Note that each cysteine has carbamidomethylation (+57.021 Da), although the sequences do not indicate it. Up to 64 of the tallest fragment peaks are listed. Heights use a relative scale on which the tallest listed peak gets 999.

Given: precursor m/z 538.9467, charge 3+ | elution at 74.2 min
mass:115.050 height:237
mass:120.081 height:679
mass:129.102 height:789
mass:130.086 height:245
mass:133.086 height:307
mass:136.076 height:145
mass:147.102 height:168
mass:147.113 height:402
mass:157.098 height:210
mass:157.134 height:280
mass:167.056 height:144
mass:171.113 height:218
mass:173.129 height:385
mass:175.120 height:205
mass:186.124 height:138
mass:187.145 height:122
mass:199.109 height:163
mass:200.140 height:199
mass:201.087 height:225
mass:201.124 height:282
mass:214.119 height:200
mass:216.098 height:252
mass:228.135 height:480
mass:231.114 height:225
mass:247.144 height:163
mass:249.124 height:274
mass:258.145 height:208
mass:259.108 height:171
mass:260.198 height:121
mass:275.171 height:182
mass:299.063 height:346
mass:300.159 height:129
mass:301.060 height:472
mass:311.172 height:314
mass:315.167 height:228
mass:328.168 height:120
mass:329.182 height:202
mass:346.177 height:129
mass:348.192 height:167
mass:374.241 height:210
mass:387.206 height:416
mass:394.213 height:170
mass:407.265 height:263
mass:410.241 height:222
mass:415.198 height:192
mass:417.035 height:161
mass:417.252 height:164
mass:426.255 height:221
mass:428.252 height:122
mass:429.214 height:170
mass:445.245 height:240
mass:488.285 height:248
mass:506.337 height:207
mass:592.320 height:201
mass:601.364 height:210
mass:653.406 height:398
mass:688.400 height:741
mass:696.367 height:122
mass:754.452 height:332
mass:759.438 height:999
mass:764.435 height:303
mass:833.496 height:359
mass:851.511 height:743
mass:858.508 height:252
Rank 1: EFGVEAMPTFVFIK
Estimated confidence: almost certain, 99%
Other candidates: none
Modifications: none
Molecular formula: C78H115N15O20S
Intensity explained: 37%
Bonds covered: 7 of 13
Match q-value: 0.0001
Precursor neutral mass: 1613.818 Da
Residues the ladder does not order: E1-M7
Assignments: imm F 120.081, y1-H2O 129.102, y1-NH3 130.086, y1 147.113, a2 249.124, b2-H2O 259.108, y2 260.198, internal-VEA 300.159, internal-PTF-H2O 328.168, internal-PTF 346.177, internal-TFV 348.192, internal-FVF 394.213, y3 407.265, b4-H2O 415.198, y7-H2O 2+ 417.252, y7 2+ 426.255, internal-PTFV 445.245, y4 506.337, y5 653.406, y6 754.452, y7-H2O 833.496, y7 851.511

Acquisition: The protein sample was treated with trypsin for digestion. The fragmentation method was HCD, and the measurements were made on Q Exactive.